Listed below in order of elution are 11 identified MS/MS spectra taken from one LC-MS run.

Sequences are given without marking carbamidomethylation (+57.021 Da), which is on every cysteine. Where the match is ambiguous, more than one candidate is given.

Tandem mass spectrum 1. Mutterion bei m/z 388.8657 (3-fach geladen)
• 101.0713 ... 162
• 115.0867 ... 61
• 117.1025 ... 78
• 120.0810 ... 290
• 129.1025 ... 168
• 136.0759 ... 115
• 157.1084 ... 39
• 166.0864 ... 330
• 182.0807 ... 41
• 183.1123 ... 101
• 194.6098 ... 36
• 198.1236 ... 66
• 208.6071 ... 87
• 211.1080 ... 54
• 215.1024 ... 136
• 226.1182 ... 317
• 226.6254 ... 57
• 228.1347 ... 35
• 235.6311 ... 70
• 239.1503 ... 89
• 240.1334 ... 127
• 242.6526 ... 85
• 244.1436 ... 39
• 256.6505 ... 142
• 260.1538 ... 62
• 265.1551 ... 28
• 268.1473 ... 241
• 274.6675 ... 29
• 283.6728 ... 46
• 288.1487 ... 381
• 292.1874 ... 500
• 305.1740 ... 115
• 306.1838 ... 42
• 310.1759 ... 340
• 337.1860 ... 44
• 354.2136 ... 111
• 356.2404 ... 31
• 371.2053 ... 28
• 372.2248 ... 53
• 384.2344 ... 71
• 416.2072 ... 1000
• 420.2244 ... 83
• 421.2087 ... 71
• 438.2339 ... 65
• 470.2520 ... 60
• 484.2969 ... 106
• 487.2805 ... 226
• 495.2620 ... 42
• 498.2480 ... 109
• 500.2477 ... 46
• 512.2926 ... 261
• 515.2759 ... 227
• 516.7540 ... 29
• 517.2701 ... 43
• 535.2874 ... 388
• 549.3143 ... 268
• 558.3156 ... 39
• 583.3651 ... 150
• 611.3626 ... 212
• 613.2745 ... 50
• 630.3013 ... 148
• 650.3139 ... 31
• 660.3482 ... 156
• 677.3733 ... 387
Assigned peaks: 182.0807 is y1 | 310.1759 is y2 | 438.2339 is y3 | 535.2874 is y4 | 268.1473 is y4^2+ | 650.3139 is y5 | 288.1487 is b2 | 416.2072 is b3 | 208.6071 is b3^2+ | 515.2759 is b4 | 630.3013 is b5 | 420.2244 is y3-H2O | 421.2087 is y3-NH3 | 211.1080 is y3-NH3^2+ | 498.2480 is b4-NH3 | 613.2745 is b5-NH3 | 260.1538 is a2 | 487.2805 is a4 | 354.2136 is int(PQK) | 101.0713 is immonium Q | 136.0759 is immonium Y
Plausible peptides: {"RMQVDPQKY": "firm, 99%"}
Elemental formula: C50H81N15O15S; Calculated monoisotopic mass: 1163.5757 Da; Taxon: Homo sapiens; Neutral mass: 1163.575 Da; Termini: one end was not made by the enzyme; Stretches of unproven order: R1-M2

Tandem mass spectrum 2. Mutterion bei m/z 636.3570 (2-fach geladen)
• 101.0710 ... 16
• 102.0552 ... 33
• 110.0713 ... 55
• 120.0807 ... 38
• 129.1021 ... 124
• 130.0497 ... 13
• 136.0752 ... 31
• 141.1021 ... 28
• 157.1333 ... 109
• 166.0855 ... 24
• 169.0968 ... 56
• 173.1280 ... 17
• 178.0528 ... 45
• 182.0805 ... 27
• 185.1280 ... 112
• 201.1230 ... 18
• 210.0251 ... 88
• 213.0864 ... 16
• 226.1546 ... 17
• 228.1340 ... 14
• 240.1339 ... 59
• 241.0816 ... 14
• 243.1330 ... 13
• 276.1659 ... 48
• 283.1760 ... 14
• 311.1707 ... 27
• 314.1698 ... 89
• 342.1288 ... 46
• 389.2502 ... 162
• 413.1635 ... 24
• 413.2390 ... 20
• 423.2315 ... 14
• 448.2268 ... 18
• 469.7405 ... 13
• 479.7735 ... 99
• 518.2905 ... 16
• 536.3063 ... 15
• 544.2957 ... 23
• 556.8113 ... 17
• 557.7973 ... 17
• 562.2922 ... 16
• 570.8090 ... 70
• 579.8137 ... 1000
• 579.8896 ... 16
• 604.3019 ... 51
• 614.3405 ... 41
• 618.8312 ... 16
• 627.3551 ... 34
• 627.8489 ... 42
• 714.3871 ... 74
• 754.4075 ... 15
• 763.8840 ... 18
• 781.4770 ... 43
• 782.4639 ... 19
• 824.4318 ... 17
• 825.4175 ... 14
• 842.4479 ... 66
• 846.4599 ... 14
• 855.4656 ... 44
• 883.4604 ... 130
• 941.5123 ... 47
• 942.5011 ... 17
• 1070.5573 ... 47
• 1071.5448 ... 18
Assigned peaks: 389.2502 is y3 | 518.2905 is y4 | 479.7735 is y8^2+ | 544.2957 is y9^2+ | 185.1280 is b2 | 314.1698 is b3 | 413.2390 is b4 | 883.4604 is b8 | 570.8090 is b10^2+ | 714.3871 is y6-NH3 | 842.4479 is y7-NH3 | 941.5123 is y8-NH3 | 1070.5573 is y9-NH3 | 562.2922 is b10-NH3^2+ | 157.1333 is a2 | 855.4656 is a8 | 627.3551 is precursor-H2O^2+ | 627.8489 is precursor-NH3^2+ | 101.0710 is immonium Q | 102.0552 is immonium E
Plausible peptides: {"ALEVQGRETRL": "firm, 98%"}
Elemental formula: C53H94N18O18; Calculated monoisotopic mass: 1270.6993 Da; Taxon: Homo sapiens; Neutral mass: 1270.699 Da; Termini: one end was not made by the enzyme; Stretches of unproven order: A1-L2, Q5-R7, T9-R10

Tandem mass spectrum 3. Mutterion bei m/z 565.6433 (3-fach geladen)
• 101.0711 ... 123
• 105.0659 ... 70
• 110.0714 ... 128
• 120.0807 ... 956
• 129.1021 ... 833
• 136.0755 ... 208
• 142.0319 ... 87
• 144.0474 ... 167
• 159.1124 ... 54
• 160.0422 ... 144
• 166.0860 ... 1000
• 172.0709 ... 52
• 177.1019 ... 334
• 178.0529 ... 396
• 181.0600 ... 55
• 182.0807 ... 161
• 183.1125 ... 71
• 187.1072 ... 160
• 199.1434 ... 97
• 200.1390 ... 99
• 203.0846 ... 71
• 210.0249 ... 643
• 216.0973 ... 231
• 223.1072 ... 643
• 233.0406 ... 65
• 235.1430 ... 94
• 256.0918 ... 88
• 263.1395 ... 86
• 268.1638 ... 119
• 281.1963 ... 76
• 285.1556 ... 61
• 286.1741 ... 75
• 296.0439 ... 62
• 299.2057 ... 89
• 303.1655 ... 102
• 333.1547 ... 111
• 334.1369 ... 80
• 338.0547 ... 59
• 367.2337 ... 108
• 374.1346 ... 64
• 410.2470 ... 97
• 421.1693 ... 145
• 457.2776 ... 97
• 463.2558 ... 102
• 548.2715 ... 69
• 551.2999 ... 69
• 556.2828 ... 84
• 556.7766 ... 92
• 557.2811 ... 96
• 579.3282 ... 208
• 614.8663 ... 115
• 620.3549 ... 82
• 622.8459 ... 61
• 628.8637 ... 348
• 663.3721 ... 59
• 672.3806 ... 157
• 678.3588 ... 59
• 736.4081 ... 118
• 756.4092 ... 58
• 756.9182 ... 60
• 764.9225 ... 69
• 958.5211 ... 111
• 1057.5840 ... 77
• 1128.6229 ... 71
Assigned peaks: 166.0860 is y1 | 223.1072 is y2 | 200.1390 is b2 | 299.2057 is b3 | 457.2776 is b5 | 579.3282 is b11^2+ | 628.8637 is b12^2+ | 672.3806 is b13^2+ | 736.4081 is b14^2+ | 764.9225 is b15^2+ | 333.1547 is y3-H2O | 334.1369 is y3-NH3 | 421.1693 is y4-NH3 | 183.1125 is b2-NH3 | 281.1963 is b3-H2O | 620.3549 is b12-NH3^2+ | 663.3721 is b13-H2O^2+ | 756.4092 is b15-NH3^2+ | 159.1124 is int(VS-CO) | 187.1072 is int(VS) | 216.0973 is int(SQ) | 101.0711 is immonium Q | 120.0807 is immonium F
Plausible peptides: {"KAVSAKSKEDLVSQGF at M+1": "firm, 99%"}
Elemental formula: C74H124N20O25; Calculated monoisotopic mass: 1692.9046 Da; Taxon: Homo sapiens; Neutral mass: 1693.908 Da (M+1 peak); Stretches of unproven order: K1-A2, S4-A5, K6-L11

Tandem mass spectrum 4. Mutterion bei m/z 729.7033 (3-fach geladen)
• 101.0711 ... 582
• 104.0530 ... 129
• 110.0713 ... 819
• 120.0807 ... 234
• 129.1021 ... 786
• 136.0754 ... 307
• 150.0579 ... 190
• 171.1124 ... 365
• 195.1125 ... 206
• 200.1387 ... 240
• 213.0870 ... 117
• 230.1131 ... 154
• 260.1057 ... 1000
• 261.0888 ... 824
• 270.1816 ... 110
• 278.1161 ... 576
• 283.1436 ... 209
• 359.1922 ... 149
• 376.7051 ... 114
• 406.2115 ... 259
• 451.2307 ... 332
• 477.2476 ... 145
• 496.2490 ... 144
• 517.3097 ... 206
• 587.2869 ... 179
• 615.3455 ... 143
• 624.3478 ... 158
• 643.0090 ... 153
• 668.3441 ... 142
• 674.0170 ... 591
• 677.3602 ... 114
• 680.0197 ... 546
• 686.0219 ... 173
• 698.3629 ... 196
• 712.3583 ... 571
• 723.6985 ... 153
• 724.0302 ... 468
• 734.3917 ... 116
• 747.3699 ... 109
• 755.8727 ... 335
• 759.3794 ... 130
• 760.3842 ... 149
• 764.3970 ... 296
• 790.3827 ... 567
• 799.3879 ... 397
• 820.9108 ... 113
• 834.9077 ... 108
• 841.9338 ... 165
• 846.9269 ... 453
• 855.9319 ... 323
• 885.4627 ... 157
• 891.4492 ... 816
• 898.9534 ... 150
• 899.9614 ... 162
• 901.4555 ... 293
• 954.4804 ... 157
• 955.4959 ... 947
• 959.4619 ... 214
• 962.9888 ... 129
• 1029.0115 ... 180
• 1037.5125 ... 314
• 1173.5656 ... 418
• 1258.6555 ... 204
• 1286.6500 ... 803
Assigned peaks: 150.0579 is y1 | 278.1161 is y2 | 406.2115 is y3 | 477.2476 is y4 | 677.3602 is y6 | 764.3970 is y7 | 901.4555 is y8 | 451.2307 is y8^2+ | 959.4619 is y18^2+ | 1037.5125 is y20^2+ | 171.1124 is b2 | 270.1816 is b3 | 1173.5656 is b12 | 587.2869 is b12^2+ | 1286.6500 is b13 | 712.3583 is b14^2+ | 755.8727 is b15^2+ | 799.3879 is b16^2+ | 855.9319 is b17^2+ | 891.4492 is b18^2+ | 955.4959 is b19^2+ | 260.1057 is y2-H2O | 261.0888 is y2-NH3 | 747.3699 is y7-NH3 | 790.3827 is b16-H2O^2+ | 846.9269 is b17-H2O^2+ | 1258.6555 is a13 | 723.6985 is precursor-H2O^3+ | 724.0302 is precursor-NH3^3+ | 200.1387 is int(AK) | 359.1922 is int(SSIA) | 101.0711 is immonium Q | 104.0530 is immonium M | 110.0713 is immonium H
Plausible peptides: {"IGVSSDRGLCGAIHSSIAKQM": "firm, 99%"}
Elemental formula: C90H155N29O30S2; Calculated monoisotopic mass: 2186.0936 Da; Taxon: Homo sapiens; Neutral mass: 2186.088 Da; Termini: one end was not made by the enzyme; Stretches of unproven order: S4-A12

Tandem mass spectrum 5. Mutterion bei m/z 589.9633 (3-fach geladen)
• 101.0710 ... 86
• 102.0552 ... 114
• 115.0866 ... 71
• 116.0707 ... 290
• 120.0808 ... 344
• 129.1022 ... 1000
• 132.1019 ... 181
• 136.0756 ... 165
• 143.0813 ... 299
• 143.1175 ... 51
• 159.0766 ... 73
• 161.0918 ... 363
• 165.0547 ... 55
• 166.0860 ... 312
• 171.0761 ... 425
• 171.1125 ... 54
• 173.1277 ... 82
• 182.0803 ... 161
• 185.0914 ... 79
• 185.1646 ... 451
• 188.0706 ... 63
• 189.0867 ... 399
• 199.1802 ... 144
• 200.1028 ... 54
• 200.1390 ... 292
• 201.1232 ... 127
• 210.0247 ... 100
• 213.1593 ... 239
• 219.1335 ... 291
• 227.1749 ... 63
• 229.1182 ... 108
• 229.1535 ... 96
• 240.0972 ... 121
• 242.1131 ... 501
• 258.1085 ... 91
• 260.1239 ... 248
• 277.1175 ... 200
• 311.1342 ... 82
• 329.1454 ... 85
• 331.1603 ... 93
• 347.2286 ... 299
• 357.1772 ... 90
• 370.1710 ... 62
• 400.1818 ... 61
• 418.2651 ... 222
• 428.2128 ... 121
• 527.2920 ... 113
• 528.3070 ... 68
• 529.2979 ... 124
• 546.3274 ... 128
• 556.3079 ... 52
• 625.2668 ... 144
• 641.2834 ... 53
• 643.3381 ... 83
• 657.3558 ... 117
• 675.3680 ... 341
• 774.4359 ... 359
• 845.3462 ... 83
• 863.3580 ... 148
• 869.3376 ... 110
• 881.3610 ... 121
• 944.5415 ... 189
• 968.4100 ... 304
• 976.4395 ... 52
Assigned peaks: 132.1019 is y1 | 219.1335 is y2 | 347.2286 is y3 | 418.2651 is y4 | 546.3274 is y5 | 675.3680 is y6 | 774.4359 is y7 | 944.5415 is y9 | 189.0867 is b2 | 260.1239 is b3 | 331.1603 is b4 | 881.3610 is b10 | 201.1232 is y2-H2O | 529.2979 is y5-NH3 | 657.3558 is y6-H2O | 171.0761 is b2-H2O | 242.1131 is b3-H2O | 400.1818 is b5-H2O | 863.3580 is b10-H2O | 976.4395 is b11-H2O | 161.0918 is a2 | 115.0866 is int(AA-CO) | 143.0813 is int(AA) | 143.1175 is int(GL-CO) | 159.0766 is int(AS) | 171.1125 is int(GL) | 185.1646 is int(LV-CO) | 200.1028 is int(QA) | 200.1390 is int(AK) | 213.1593 is int(LV) | 229.1182 is int(VE) | 240.0972 is int(EQ-H2O) | 258.1085 is int(EQ) | 311.1342 is int(EQA-H2O) | 329.1454 is int(EQA) | 357.1772 is int(VEQ) | 428.2128 is int(VEQA) | 101.0710 is immonium Q | 102.0552 is immonium E
Plausible peptides: {"STAASGTTM(ox)GLVEQAKSL": "firm, 99%"}
Elemental formula: C72H126N20O29S; Calculated monoisotopic mass: 1766.8720 Da; Taxon: Homo sapiens; Neutral mass: 1766.868 Da; Termini: one end was not made by the enzyme; Stretches of unproven order: S1-T2, S5-M9

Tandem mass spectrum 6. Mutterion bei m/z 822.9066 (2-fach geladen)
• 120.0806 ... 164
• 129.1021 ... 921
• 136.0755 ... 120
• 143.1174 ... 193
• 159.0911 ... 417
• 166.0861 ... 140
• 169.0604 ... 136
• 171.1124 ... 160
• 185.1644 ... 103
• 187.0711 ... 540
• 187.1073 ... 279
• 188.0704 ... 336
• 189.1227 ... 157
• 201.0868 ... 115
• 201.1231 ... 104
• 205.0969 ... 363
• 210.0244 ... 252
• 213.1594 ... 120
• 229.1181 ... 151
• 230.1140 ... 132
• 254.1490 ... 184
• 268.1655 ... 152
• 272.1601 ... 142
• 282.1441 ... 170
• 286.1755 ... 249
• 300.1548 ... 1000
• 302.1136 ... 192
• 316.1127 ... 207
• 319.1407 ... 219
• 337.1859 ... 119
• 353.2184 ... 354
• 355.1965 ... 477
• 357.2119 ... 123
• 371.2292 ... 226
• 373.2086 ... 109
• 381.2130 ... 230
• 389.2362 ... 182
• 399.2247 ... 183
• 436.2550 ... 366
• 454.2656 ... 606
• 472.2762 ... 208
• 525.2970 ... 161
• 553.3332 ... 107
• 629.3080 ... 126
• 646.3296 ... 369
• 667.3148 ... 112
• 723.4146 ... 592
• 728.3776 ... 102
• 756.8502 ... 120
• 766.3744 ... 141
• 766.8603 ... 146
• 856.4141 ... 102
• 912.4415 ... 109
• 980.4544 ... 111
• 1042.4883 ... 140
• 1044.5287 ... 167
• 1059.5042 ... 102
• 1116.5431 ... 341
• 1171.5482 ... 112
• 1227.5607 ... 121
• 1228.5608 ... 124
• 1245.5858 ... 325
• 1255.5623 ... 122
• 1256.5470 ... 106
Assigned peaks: 205.0969 is y1 | 319.1407 is y2 | 646.3296 is y5 | 1116.5431 is y10 | 1245.5858 is y11 | 187.0711 is b2 | 300.1548 is b3 | 399.2247 is b4 | 302.1136 is y2-NH3 | 629.3080 is y5-NH3 | 1042.4883 is y9-NH3 | 1228.5608 is y11-NH3 | 169.0604 is b2-H2O | 282.1441 is b3-H2O | 381.2130 is b4-H2O | 272.1601 is a3 | 371.2292 is a4 | 159.0911 is immonium W
Plausible peptides: {"EGLVEGGENIKQANW at M+1": "firm, 99%"}
Elemental formula: C71H110N20O25; Calculated monoisotopic mass: 1642.7951 Da; Taxon: Homo sapiens; Neutral mass: 1643.799 Da (M+1 peak); Stretches of unproven order: E1-G2, G6-I10, K11-A13

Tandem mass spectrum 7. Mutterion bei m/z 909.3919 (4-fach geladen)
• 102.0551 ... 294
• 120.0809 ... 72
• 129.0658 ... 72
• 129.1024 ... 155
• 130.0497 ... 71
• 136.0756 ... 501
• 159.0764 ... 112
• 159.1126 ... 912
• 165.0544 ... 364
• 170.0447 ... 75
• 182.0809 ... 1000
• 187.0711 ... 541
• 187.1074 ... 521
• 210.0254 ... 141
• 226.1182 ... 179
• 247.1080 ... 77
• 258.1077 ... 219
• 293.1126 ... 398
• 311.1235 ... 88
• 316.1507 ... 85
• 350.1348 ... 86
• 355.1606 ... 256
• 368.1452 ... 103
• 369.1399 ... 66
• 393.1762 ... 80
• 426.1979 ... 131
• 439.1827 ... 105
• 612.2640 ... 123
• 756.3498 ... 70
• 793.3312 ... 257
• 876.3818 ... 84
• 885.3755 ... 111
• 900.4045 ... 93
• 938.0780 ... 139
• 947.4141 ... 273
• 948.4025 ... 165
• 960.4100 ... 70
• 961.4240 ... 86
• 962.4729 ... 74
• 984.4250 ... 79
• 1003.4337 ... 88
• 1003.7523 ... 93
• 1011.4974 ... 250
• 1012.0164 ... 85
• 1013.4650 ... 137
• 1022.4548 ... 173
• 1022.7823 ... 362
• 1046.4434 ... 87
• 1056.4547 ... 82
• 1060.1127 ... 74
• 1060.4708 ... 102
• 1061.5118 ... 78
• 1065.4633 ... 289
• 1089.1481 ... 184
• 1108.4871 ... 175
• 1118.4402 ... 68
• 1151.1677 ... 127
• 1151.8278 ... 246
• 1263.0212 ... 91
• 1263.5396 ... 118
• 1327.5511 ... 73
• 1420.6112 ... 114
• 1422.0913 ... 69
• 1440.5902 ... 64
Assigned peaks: 182.0809 is y1 | 311.1235 is y2 | 368.1452 is y3 | 439.1827 is y4 | 793.3312 is y7 | 187.1074 is b2 | 316.1507 is b3 | 756.3498 is b8 | 885.3755 is b24^3+ | 1420.6112 is b25^2+ | 947.4141 is b25^3+ | 1022.4548 is b27^3+ | 1065.4633 is b28^3+ | 1089.1481 is b29^3+ | 1151.1677 is b31^3+ | 293.1126 is y2-H2O | 350.1348 is y3-H2O | 355.1606 is b4-H2O | 159.1126 is a2 | 129.0658 is int(AG) | 159.0764 is int(EG-CO) | 187.0711 is int(EG) | 226.1182 is int(PQ) | 258.1077 is int(QE) | 426.1979 is int(PQEA) | 612.2640 is int(PQEAGE) | 102.0551 is immonium E | 136.0756 is immonium Y | 1022.7823 is b27^3+ 13C
Plausible peptides: {"SVEGPSQAKIECDDKGDGSCDVRYWPQEAGEY at M+2": "good, 90%"}
Elemental formula: C152H226N42O58S2; Calculated monoisotopic mass: 3631.5468 Da; Taxon: Homo sapiens; Neutral mass: 3633.538 Da (M+2 peak); Stretches of unproven order: S1-V2, G4-A8, K9-Y24, P26-Q27

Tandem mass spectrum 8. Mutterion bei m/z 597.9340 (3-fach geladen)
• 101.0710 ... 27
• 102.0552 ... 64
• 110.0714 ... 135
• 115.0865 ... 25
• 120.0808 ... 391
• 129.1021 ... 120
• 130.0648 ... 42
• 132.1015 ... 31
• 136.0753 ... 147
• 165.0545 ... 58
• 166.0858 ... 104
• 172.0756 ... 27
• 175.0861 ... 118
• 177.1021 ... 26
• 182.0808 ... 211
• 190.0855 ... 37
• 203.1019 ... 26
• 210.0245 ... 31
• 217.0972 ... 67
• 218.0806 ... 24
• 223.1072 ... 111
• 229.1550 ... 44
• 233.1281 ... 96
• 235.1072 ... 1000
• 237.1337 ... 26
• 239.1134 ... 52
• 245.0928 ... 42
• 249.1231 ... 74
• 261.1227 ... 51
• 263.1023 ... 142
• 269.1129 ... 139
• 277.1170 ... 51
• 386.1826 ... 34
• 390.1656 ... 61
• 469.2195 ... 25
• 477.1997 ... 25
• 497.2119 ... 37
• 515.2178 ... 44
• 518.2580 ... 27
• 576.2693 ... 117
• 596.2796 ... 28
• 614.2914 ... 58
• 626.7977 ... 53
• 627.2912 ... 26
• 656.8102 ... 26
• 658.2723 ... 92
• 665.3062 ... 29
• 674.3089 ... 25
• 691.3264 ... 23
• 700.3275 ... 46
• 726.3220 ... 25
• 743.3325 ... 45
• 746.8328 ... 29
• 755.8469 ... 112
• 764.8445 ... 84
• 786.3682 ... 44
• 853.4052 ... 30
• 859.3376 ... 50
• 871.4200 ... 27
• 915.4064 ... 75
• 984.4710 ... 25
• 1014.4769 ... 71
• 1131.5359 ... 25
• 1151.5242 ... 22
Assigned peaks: 182.0808 is y1 | 269.1129 is y2 | 658.2723 is y5 | 786.3682 is y6 | 915.4064 is y7 | 1014.4769 is y8 | 1151.5242 is y9 | 576.2693 is y9^2+ | 626.7977 is y10^2+ | 700.3275 is y11^2+ | 764.8445 is y12^2+ | 263.1023 is b2 | 691.3264 is y11-H2O^2+ | 755.8469 is y12-H2O^2+ | 245.0928 is b2-H2O | 235.1072 is a2 | 233.1281 is int(PY-CO) | 237.1337 is int(HV) | 239.1134 is int(TH) | 249.1231 is int(FT) | 261.1227 is int(PY) | 277.1170 is int(FE) | 386.1826 is int(FTH) | 390.1656 is int(PYE) | 477.1997 is int(PYES) | 518.2580 is int(EKPY) | 102.0552 is immonium E | 110.0714 is immonium H | 120.0808 is immonium F | 136.0753 is immonium Y
Plausible peptides: {"DFEFTHVEKPYESY at M+1": "firm, 99%"}
Elemental formula: C84H111N17O27; Calculated monoisotopic mass: 1789.7835 Da; Taxon: Homo sapiens; Neutral mass: 1790.780 Da (M+1 peak); Stretches of unproven order: D1-F2, P10-E12

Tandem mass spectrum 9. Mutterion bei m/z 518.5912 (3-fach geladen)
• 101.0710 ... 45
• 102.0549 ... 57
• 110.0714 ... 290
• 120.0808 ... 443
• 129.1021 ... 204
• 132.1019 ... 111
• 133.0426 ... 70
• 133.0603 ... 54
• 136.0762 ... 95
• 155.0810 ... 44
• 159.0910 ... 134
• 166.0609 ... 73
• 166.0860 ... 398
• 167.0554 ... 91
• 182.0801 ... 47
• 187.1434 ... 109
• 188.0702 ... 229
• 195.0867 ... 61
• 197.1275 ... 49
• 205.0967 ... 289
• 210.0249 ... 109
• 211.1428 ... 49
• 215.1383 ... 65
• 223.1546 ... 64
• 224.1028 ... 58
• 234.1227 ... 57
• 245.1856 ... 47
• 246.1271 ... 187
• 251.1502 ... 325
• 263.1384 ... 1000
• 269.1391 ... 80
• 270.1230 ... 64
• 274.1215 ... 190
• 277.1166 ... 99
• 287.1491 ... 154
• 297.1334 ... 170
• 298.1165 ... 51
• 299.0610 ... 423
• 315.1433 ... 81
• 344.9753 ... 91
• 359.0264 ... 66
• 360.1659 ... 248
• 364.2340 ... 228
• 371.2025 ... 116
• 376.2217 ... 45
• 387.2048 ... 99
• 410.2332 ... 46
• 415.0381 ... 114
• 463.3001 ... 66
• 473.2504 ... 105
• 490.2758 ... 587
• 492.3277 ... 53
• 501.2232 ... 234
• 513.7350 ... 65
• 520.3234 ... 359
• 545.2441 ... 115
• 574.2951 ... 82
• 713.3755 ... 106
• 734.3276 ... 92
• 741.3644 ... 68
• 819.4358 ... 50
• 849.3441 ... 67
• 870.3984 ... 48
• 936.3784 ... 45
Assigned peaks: 166.0860 is y1 | 360.1659 is y3 | 473.2504 is y4 | 574.2951 is y5 | 734.3276 is y6 | 936.3784 is y8 | 251.1502 is b2 | 364.2340 is b3 | 463.3001 is b4 | 520.3234 is b5 | 819.4358 is b8 | 205.0967 is y2-H2O | 223.1546 is a2 | 492.3277 is a5 | 110.0714 is immonium H | 120.0808 is immonium F | 133.0426 is immonium C(cam)
Plausible peptides: {"IHLVGPSDCTLHGF at M+1": "firm, 99%"}
Elemental formula: C69H105N19O20S; Calculated monoisotopic mass: 1551.7504 Da; Taxon: Homo sapiens; Neutral mass: 1552.752 Da (M+1 peak); Stretches of unproven order: I1-H2, S7-D8, H12-G13

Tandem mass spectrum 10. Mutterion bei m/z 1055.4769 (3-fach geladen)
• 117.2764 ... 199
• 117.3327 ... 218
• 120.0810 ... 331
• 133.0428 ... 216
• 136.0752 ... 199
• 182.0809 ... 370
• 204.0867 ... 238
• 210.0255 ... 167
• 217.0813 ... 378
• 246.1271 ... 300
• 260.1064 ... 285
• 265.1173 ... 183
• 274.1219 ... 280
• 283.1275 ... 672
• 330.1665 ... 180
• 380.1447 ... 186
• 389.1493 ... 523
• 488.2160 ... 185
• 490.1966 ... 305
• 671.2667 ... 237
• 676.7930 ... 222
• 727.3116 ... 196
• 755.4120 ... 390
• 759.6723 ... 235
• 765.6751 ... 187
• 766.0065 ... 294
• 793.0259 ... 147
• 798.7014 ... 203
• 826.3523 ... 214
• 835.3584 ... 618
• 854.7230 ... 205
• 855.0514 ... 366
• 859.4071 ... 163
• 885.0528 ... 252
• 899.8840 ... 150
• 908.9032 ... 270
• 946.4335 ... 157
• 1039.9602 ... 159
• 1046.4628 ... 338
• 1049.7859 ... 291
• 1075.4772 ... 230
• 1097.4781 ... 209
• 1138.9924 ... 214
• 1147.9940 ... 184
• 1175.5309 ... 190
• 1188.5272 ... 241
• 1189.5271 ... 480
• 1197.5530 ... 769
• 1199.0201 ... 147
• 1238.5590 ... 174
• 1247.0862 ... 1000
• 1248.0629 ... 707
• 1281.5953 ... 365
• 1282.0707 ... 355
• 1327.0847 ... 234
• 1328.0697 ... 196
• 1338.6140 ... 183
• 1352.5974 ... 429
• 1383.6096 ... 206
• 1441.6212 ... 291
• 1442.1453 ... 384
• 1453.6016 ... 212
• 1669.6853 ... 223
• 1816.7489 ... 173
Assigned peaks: 182.0809 is y1 | 283.1275 is y2 | 671.2667 is y5 | 755.4120 is b7 | 1039.9602 is b18^2+ | 1097.4781 is b19^2+ | 1147.9940 is b20^2+ | 1197.5530 is b21^2+ | 1247.0862 is b22^2+ | 1327.0847 is b23^2+ | 1383.6096 is b24^2+ | 265.1173 is y2-H2O | 380.1447 is y3-H2O | 1138.9924 is b20-H2O^2+ | 1188.5272 is b21-H2O^2+ | 1238.5590 is b22-NH3^2+ | 330.1665 is int(LDT) | 389.1493 is int(CLD) | 488.2160 is int(VCLD) | 490.1966 is int(CLDT) | 120.0810 is immonium F | 133.0428 is immonium C(cam) | 136.0752 is immonium Y
Plausible peptides: {"SRAKSPQPPVEEEDEHFDDTVVCLDTY at M+1": "good, 90%"}
Elemental formula: C135H203N35O51S; Calculated monoisotopic mass: 3162.4088 Da; Taxon: Homo sapiens; Neutral mass: 3163.409 Da (M+1 peak); Stretches of unproven order: S1-Q7, P8-D18

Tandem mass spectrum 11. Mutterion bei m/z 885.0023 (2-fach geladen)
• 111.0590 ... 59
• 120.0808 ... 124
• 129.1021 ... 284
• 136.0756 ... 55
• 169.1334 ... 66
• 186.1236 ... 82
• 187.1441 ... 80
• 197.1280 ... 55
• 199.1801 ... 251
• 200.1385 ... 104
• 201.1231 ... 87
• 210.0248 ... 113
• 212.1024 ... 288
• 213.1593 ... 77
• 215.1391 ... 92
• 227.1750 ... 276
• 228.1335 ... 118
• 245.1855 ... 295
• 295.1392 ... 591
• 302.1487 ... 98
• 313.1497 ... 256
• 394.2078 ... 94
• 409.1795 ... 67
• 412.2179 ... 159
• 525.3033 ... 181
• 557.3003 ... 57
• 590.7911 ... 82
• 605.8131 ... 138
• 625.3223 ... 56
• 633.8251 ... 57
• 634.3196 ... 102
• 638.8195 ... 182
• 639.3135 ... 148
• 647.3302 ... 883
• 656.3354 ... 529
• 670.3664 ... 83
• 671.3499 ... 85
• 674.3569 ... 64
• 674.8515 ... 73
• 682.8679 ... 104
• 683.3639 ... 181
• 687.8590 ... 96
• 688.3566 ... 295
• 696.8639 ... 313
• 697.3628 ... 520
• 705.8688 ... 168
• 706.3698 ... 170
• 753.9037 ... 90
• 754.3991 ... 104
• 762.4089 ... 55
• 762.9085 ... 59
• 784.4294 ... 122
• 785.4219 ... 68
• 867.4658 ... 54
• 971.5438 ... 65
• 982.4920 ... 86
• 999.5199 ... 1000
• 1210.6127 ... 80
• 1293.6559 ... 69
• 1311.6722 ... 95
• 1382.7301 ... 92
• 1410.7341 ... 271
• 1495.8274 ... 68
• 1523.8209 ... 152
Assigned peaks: 245.1855 is y2 | 215.1391 is b2 | 557.3003 is b5 | 671.3499 is b6 | 784.4294 is b7 | 999.5199 is b9 | 1210.6127 is b11 | 605.8131 is b11^2+ | 1311.6722 is b12 | 656.3354 is b12^2+ | 1410.7341 is b13 | 705.8688 is b13^2+ | 1523.8209 is b14 | 762.4089 is b14^2+ | 227.1750 is y2-H2O | 197.1280 is b2-H2O | 867.4658 is b8-H2O | 982.4920 is b9-NH3 | 1293.6559 is b12-H2O | 647.3302 is b12-H2O^2+ | 696.8639 is b13-H2O^2+ | 697.3628 is b13-NH3^2+ | 753.9037 is b14-NH3^2+ | 187.1441 is a2 | 1382.7301 is a13 | 1495.8274 is a14 | 200.1385 is int(NL-CO) | 201.1231 is int(TV) | 212.1024 is int(NP) | 213.1593 is int(VI) | 228.1335 is int(NL) | 295.1392 is int(TNP-H2O) | 313.1497 is int(TNP) | 412.2179 is int(PNTV) | 525.3033 is int(PNTVI) | 706.3698 is b13^2+ 13C | 754.3991 is b14-NH3^2+ 13C | 762.9085 is b14^2+ 13C
Plausible peptides: {"LTDARNLTNPNTVIIL at M+1": "firm, 99%"}
Elemental formula: C77H134N22O25; Calculated monoisotopic mass: 1766.9890 Da; Taxon: Homo sapiens; Neutral mass: 1767.990 Da (M+1 peak); Stretches of unproven order: L1-T2, D3-R5, T8-N9, P10-N11

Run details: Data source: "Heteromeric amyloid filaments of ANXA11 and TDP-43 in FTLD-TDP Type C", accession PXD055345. Sample species: Homo sapiens. Experimental condition: material: prefrontal cortex, sarkosyl-insoluble filament extract; clinical group: FTLD-TDP type C; extract: sarkosyl-insoluble, chymotrypsin digest; fraction: 2. Digest: chymotrypsin. Instrument and fragmentation method: Q Exactive Plus, HCD.